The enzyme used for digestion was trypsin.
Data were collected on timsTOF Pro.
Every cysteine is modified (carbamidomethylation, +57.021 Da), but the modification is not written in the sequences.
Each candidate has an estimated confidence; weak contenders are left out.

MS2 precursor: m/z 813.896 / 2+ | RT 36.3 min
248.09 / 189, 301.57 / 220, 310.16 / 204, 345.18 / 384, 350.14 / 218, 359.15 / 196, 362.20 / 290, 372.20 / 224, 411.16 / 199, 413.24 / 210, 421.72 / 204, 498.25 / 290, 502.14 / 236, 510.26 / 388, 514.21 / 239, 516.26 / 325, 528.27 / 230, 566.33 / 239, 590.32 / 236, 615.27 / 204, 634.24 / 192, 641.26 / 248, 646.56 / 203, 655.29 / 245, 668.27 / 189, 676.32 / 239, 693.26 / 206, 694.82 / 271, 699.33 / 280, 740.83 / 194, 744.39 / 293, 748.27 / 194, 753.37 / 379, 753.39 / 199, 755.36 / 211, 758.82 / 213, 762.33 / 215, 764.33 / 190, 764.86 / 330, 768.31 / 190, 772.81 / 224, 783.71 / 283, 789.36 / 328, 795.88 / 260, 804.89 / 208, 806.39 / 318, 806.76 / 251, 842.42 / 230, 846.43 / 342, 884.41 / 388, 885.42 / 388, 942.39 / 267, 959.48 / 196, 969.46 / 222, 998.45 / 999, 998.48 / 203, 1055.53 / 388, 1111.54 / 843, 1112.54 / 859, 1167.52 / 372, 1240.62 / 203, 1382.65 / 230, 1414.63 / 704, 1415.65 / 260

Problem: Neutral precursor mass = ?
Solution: 1625.777 Da, calculated as (m/z − 1.00728) × 2.

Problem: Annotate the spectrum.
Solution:
- 345.18: y3-NH3
- 362.20: y3
- 498.25: b5-H2O
- 516.26: b5
- 590.32: y5
- 655.29: y11-H2O^2
- 753.37: y6
- 755.36: y13-H2O^2
- 804.89: precursor-H2O^2
- 884.41: y7
- 885.42: y7 M+1
- 998.45: y8
- 1111.54: y9
- 1112.54: y9 M+1
- 1414.63: y12

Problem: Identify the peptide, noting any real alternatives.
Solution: VLSSELNMYEVQSK [0.99]

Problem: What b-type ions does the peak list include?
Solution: b5.

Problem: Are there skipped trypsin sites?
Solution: Missed sites: 0.

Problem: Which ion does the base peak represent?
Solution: m/z 998.45, ion y8, the last 8 residues (NMYEVQSK), charge 1+.

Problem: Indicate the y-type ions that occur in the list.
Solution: y3, y5, y6, y7, y8, y9 and y12.